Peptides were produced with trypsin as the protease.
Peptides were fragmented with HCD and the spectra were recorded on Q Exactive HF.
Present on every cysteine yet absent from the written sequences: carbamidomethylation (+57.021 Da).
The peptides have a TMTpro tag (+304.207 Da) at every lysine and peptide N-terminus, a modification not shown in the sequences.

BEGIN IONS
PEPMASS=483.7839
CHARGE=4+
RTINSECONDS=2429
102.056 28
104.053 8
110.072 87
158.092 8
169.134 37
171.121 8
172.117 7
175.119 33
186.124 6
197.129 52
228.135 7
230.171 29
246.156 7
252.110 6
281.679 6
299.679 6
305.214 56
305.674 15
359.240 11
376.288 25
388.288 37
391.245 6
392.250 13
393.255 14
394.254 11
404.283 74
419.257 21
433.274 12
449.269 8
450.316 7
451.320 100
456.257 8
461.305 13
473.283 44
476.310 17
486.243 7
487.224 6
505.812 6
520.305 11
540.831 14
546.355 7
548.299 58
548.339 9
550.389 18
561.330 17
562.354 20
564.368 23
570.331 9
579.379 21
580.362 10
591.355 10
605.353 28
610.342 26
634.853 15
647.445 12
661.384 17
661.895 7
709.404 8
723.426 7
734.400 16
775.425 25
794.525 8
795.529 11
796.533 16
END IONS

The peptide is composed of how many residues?
Residue count: 11.

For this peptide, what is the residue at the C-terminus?
Arginine, symbol R.

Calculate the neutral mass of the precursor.
The neutral mass is 1931.106 Da, from (m/z − 1.00728) × 4.

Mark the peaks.
102.056 Imm-E
110.072 Imm-H
158.092 y1-NH3
175.119 y1
246.156 y2
305.214 tag ion
305.674 y5 2+
359.240 y3
376.288 a1
404.283 b1
456.257 y4-NH3
473.283 y4
476.310 b3 2+
540.831 b4 2+
605.353 b5 2+
610.342 y5
661.895 b6 2+
723.426 y6

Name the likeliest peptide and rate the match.
#1 VKDEELHNLAR - 99%

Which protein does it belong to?
Uncharacterized protein At2g30880 (At2g30880, O80853), residues 242 to 252; number of other genes with the same peptide: 1.

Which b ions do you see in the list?
b1, b3, b4, b5 and b6.